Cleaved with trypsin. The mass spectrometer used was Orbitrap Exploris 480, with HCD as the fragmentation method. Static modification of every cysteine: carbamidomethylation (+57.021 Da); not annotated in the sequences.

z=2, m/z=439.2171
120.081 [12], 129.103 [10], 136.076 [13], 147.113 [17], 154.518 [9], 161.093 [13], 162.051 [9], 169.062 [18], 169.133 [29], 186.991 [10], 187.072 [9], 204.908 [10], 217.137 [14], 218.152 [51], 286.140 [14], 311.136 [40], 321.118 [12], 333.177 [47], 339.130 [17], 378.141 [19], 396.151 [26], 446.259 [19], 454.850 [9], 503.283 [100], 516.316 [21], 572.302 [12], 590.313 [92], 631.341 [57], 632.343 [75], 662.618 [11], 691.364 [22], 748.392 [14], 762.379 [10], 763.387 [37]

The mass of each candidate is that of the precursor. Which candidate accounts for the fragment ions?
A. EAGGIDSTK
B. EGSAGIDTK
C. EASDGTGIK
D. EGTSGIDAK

D; EGTSGIDAK. Matched b and y ions: 2 for A, 4 for B, 3 for C and 9 for D.

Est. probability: 99%
Fragment annotation: 129.103 = y1-H2O, 147.113 = y1, 169.062 = b2-H2O, 187.072 = b2, 218.152 = y2, 286.140 = int GID, 333.177 = y3, 446.259 = y4, 503.283 = y5, 572.302 = y6-H2O, 590.313 = y6, 691.364 = y7, 748.392 = y8